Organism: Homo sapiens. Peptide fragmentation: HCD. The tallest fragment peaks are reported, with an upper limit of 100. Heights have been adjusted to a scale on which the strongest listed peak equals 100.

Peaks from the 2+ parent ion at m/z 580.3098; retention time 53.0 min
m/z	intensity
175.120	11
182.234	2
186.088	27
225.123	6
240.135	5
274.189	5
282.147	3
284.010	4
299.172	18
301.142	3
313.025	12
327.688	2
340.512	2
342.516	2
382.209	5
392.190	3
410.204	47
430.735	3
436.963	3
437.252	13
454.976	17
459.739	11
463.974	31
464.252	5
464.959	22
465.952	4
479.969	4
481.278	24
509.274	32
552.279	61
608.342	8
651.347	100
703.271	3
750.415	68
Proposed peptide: (-17.03)-QLGQVVDYVR
Assignment confidence: high, 99%
Explained intensity: 79%
Cleavages seen: 8 of 9
Species: Homo sapiens
Neutral mass: 1158.605 Da
Residues the ladder does not order: Q1-L2
Peak labels: y1 at 175.120 | internal GQ at 186.088 | b2 at 225.123 | y2 at 274.189 | b3 at 282.147 | internal LGQ at 299.172 | a4 at 382.209 | b4-H2O at 392.190 | b4 at 410.204 | y7-H2O++ at 430.735 | y3 at 437.252 | y8-NH3++ at 459.739 | a5 at 481.278 | b5 at 509.274 | y4 at 552.279 | b6 at 608.342 | y5 at 651.347 | y6 at 750.415